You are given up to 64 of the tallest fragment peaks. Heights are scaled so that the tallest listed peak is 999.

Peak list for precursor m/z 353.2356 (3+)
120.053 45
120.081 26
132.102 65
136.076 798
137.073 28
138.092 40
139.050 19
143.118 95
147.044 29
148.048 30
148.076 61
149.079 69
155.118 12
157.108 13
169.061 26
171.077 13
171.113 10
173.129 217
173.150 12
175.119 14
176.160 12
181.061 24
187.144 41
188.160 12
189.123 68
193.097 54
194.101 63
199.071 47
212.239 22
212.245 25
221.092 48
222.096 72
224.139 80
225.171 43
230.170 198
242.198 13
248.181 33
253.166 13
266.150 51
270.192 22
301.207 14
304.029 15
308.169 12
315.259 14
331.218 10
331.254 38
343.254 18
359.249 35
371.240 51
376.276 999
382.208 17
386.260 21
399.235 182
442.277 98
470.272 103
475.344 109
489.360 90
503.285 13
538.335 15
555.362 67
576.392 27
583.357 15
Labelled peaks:
376.276 y1
475.344 y2
270.192 b2
399.235 b3
470.272 b4
583.357 b5
359.249 y1-NH3
253.166 b2-NH3
382.208 b3-NH3
242.198 a2
371.240 a3
442.277 a4
555.362 a5
230.170 cleaved tag
Potential peptides:
1. RIEAIVK(+229.16), 98%
Formula: C45[13C]4H89N12[15N]O12
Theoretical neutral mass: 1056.6858 Da
Error: -0.8 ppm
Protein: NADH dehydrogenase [ubiquinone] flavoprotein 2, mitochondrial (Ndufv2, Q9D6J6)
Location: 61-67
Species: Mus musculus

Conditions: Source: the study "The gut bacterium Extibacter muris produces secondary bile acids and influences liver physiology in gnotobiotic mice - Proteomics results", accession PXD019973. Source species: Mus musculus. Liver lysed in urea/CHAPS buffer, desalted, TMT-10-plex labelled; nano-UPLC (C18, 150 min gradient) on Q Exactive HF; search against mouse UniProt in ProteomeDiscoverer 2.2. Recorded for this sample: material: liver. Proteins were digested with trypsin. Spectrometer: Q Exactive HF.